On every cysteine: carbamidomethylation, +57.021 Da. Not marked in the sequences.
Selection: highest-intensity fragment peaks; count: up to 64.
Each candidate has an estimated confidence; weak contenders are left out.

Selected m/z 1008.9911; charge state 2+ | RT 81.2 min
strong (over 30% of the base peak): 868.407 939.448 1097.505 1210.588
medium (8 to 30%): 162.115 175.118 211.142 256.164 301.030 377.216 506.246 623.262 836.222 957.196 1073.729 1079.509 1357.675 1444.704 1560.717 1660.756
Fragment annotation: y1 = 175.118; y3 = 377.216; y4 = 506.246; y7 = 868.407; y8 = 939.448; y10 = 1097.505; y11 = 1210.588; y12 = 1357.675; y13 = 1444.704; y15 = 1660.756; b3 = 256.164; y10-H2O = 1079.509
Best candidate: AALTTDSFISAASFQETTR
Confidence: 99%
PTMs: none
Cleavages seen: 11 of 18
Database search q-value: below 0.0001
Protein's organism: Nitrospira moscoviensis
Neutral mass: 2015.968 Da
Stretches of unproven order: A1-L3, T5-D6, S10-A11, S13-Q15

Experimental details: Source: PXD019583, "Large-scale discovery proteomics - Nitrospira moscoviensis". The material is from Nitrospira moscoviensis. Sample conditions: run type: fraction series; strain: M-1; genome: NZ_CP011801.1; material: cells; medium: NOB mineral salts medium with nitrite; setting: membrane bioreactor, steady state; extract: soluble protein fraction, high pH reversed-phase fractionated; fraction: high pH fraction 6. Protease: trypsin. The spectra were recorded on Q Exactive.